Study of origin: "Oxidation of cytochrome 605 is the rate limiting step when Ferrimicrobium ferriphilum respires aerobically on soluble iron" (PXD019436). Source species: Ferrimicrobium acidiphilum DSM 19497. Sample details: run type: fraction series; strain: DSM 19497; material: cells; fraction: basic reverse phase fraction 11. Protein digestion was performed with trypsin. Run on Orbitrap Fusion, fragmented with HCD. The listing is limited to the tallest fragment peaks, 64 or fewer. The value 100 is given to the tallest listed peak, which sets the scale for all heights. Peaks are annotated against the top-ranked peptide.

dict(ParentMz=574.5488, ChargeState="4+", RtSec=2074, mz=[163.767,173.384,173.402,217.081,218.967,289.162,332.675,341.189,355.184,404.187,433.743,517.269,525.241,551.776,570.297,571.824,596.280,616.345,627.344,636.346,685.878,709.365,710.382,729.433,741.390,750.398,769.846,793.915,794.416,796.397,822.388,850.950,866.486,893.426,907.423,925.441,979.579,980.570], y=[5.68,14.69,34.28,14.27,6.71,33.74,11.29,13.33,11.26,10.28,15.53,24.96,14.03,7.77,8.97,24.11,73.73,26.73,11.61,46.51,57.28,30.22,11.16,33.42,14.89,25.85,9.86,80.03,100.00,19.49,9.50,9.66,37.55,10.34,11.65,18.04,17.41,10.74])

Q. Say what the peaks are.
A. y2 +NR 289.162, y3 +D 404.187, y4 +L 517.269, y5 +V 616.345, y6 +L 729.433, y7 +H 866.486, y7++ 433.743, y8 +L 979.579, y9++ +Y 571.824, y10++ +E 636.346, y11++ +V 685.878, y12++ +E 750.398, y13++ +S 793.915, b5 525.241, b6 +A 596.280, b7 +L 709.365, b7++ 355.184, b8 +S 796.397, b9 +E 925.441, y10-H2O++ 627.344, y12-H2O++ 741.390, b9-H2O 907.423, precursor-NH3++++ 570.297, internal-SE 217.081, y13++ iso1 794.416

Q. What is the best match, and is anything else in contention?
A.
* TSHAQALSEVEYLHLVLDNR, 99%